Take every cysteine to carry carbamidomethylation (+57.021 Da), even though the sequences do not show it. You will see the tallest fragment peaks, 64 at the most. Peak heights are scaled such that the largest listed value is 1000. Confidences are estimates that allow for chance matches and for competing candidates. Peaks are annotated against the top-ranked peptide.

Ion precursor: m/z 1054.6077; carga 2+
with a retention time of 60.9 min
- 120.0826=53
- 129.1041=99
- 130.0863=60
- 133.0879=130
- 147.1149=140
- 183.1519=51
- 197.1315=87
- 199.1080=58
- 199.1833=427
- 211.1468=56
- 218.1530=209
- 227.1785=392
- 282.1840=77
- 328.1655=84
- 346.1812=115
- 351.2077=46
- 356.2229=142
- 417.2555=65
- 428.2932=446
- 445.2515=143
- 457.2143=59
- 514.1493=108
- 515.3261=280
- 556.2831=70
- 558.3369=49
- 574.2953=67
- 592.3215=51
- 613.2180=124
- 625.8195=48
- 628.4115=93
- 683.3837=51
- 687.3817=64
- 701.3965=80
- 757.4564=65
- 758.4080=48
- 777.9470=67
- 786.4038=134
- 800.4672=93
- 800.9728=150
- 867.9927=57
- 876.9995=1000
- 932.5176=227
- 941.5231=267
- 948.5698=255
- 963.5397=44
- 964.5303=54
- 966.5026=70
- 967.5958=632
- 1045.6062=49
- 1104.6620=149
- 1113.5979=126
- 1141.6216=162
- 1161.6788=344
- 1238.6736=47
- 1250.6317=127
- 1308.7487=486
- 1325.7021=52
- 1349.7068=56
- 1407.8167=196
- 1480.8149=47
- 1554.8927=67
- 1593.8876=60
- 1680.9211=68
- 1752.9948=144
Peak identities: 147.1149 (y1 +K), 218.1530 (y2 +A), 428.2932 (y4 +PL), 515.3261 (y5 +S), 628.4115 (y6 +I), 757.4564 (y7 +E), 967.5958 (y9 +PL), 1104.6620 (y10 +H), 1161.6788 (y11 +G), 1308.7487 (y12 +F), 1407.8167 (y13 +V), 1554.8927 (y14 +F), 777.9470 (y14^2), 1752.9948 (y16 +PT), 876.9995 (y16^2), 941.5231 (y17^2 +E), 227.1785 (b2 +LI), 356.2229 (b3 +E), 701.3965 (b6 +PTF), 800.4672 (b7 +V), 1141.6216 (b10 +FGH), 1238.6736 (b11 +P), 1480.8149 (b13 +LE), 1593.8876 (b14 +I), 1680.9211 (b15 +S), 129.1041 (y1-H2O), 130.0863 (y1-NH3), 867.9927 (y16-H2O^2), 932.5176 (y17-H2O^2), 683.3837 (b6-H2O), 199.1833 (a2), 1045.6062 (parent-H2O^2), 183.1519 (internal PL-CO), 211.1468 (internal PL), 282.1840 (internal PLA), 346.1812 (internal PTF), 445.2515 (internal PTFV), 592.3215 (internal PTFVF), 120.0826 (immonium F)
Assignment: LIEPTFVFGHPLEISPLAK
P(correct): 0.99
Competing matches: none in contention
Chemical formula: C102H158N22O26; Calculated monoisotopic mass: 2107.1718 Da; Matched intensity: 77%; Backbone bonds with an ion: 15 of 18; Source protein: Lysine--tRNA ligase (lysS, A0A291BXU3); Organism: Brochothrix thermosphacta; Neutral mass: 2107.201 Da; Order taken from the database: P4-T5, P16-L17

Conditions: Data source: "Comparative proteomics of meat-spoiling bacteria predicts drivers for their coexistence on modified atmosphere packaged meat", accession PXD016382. Experimental condition: material: bacterial cells; medium: meat simulation medium; time: exponential growth phase. Digestion of the proteins employed trypsin. The spectra come from Q Exactive HF-X, and fragmentation was by HCD.